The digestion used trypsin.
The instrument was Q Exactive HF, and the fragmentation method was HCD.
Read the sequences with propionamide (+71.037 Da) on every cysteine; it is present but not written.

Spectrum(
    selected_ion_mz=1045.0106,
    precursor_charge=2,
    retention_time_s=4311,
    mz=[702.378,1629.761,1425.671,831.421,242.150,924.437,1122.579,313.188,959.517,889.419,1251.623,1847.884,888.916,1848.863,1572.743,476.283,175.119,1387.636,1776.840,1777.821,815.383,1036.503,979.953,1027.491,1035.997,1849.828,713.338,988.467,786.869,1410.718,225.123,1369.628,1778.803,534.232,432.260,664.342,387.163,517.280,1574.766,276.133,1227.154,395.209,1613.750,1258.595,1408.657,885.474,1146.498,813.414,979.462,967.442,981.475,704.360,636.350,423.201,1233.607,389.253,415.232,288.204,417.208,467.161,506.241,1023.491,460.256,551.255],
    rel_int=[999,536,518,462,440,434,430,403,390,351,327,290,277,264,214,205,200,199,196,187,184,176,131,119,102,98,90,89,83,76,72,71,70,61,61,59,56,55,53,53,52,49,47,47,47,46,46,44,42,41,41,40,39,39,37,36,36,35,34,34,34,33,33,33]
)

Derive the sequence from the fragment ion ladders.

The 2+ precursor at m/z 1045.0106 corresponds to a neutral mass of 2088.007 Da.

Stepping through the y ions from the C-terminus, beginning from water plus a proton (19.018):
y1 175.119: +156.101 = R
y2 288.204: +113.085 = L/I
y3 389.253: +101.049 = T
y4 476.283: +87.030 = S
y6 702.378: +226.095 = a gap that fits E + P (order open)
y7 831.421: +129.043 = E
y8 959.517: +128.096 = K
y9 1122.579: +163.062 = Y
y10 1251.623: +129.044 = E
y11 1425.671: +174.048 = C(+71.04)
y12 1572.743: +147.072 = F
y13 1629.761: +57.018 = G
y14 1776.840: +147.079 = F
Step from the final y ion to the whole peptide (MH+): 312.17 = an unresolved gap

b ladder, read from the N-terminal end, beginning with a proton (1.007):
b2 242.150: +241.143 = a gap that fits L/I + Q (order open)
b3 313.188: +71.038 = A
b4 460.256: +147.068 = F
b5 517.280: +57.024 = G
b6 664.342: +147.062 = F
b8 967.442: +303.100 = a gap that fits C(+71.04) + E (order open)
b10 1258.595: +291.153 = a gap that fits K + Y (order open)
b11 1387.636: +129.041 = E

These steps get as far as <gap 241.143>AFGFCEYKE<gap 226.095>STLR, leaving the gaps open. I and L are not distinguished.

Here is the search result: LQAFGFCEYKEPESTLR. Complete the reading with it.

241.143 = LQ (calculated 241.143)
226.095 = PE (calculated 226.095)
Its calculated mass is 2087.999 Da, and the precursor gives 2088.007.

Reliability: 99%
Identified fragments: 175.12 is y1 | 225.12 is b2-NH3 | 242.15 is b2 | 276.13 is int. AFG | 288.20 is y2 | 313.19 is b3 | 389.25 is y3 | 423.20 is int. AFGF | 432.26 is a4 | 460.26 is b4 | 467.16 is int. CEY | 476.28 is y4 | 517.28 is b5 | 636.35 is a6 | 664.34 is b6 | 702.38 is y6 | 713.34 is y11 2+ | 786.87 is y12 2+ | 813.41 is y7-H2O | 815.38 is y13 2+ | 831.42 is y7 | 888.92 is y14 2+ | 889.42 is y14 2+ M+1 | 924.44 is y15 2+ | 959.52 is y8 | 967.44 is b8 | 979.46 is y16-H2O 2+ | 979.95 is y16-NH3 2+ | 988.47 is y16 2+ | 1036.00 is parent-H2O 2+ | 1036.50 is parent-NH3 2+ | 1122.58 is y9 | 1233.61 is y10-H2O | 1251.62 is y10 | 1258.60 is b10 | 1369.63 is b11-H2O | 1387.64 is b11 | 1425.67 is y11 | 1572.74 is y12 | 1629.76 is y13 | 1776.84 is y14